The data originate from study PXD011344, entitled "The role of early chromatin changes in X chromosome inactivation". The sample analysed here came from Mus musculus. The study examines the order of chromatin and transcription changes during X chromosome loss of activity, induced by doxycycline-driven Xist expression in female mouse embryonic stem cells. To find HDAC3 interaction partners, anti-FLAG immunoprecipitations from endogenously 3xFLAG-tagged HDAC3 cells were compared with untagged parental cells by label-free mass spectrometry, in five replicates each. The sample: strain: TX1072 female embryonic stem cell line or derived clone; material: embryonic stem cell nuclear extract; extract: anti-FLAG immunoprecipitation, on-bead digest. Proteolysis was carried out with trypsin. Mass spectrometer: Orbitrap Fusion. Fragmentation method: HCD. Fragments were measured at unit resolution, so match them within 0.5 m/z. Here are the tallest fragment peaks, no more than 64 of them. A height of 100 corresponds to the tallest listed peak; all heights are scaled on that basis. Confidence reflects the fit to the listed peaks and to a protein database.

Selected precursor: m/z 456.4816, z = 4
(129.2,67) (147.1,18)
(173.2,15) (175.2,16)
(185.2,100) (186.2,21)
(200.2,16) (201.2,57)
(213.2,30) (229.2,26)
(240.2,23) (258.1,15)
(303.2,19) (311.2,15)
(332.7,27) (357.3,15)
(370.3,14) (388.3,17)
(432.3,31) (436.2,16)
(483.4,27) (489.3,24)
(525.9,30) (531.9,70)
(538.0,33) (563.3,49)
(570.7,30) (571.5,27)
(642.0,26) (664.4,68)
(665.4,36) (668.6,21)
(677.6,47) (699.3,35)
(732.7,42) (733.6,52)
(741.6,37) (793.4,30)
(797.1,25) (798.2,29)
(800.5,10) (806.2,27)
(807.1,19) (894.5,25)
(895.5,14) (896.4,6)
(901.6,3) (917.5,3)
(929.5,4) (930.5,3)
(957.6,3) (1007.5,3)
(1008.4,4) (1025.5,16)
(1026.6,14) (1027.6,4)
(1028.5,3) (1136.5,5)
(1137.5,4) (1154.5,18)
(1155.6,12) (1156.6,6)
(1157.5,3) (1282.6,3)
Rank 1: IVEQAKEMTETMERK (very high)
Modifications: none
Chemical formula: C75H131N21O27S2
Calculated monoisotopic mass: 1821.8965 Da
Bonds covered: 14 of 14
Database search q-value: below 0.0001
Source protein: Unconventional myosin-Va (Myo5a, Q99104)
Position in protein: 1045-1059
Measured neutral mass: 1821.897 Da
Residues whose order the peaks leave open: none
Marked peaks:
147.1  y1
303.2  y2
432.3  y3
563.3  y4
664.4  y5
332.7  y5++
793.4  y6
894.5  y7
1025.5  y8
1154.5  y9
1282.6  y10
642.0  y10++
677.6  y11++
741.6  y12++
806.2  y13++
538.0  y13+++
570.7  y14+++
213.2  b2
929.5  b8
129.2  y1-H2O
1007.5  y8-H2O
1008.4  y8-NH3
1136.5  y9-H2O
668.6  y11-H2O++
797.1  y13-H2O++
185.2  a2
901.6  a8
665.4  y5 iso1
895.5  y7 iso1
930.5  b8 iso1
1155.6  y9 iso1